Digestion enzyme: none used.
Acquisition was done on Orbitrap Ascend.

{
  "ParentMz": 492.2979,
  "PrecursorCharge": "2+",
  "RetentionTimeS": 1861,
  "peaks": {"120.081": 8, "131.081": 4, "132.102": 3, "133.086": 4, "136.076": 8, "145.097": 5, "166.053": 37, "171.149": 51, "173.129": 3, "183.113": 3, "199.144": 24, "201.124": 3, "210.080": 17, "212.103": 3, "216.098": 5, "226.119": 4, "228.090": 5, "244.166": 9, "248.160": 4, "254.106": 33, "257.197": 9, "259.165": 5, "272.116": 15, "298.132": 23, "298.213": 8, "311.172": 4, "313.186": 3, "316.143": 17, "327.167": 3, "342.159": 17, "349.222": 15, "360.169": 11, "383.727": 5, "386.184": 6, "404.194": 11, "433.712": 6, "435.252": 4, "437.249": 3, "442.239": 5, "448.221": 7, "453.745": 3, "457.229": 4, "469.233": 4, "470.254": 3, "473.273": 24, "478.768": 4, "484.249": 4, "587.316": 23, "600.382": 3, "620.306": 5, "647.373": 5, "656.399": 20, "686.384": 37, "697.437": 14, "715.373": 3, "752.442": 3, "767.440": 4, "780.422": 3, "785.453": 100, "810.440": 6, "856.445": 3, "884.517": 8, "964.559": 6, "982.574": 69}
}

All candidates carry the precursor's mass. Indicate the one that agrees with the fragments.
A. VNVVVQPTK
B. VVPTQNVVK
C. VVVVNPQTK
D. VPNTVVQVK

Answer: C, VVVVNPQTK. Matching the b and y ions to the spectrum gives 4 for A, 3 for B, 8 for C and 2 for D.

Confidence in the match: almost certain
Ion assignments:
a2 171.15
b2 199.14
y2 248.16
b3 298.21
internal-VNP 311.17
internal-VVN 313.19
internal-PQT 327.17
y4 473.27
y5 587.32
y6 686.38
y7-H2O 767.44
y7 785.45
y8 884.52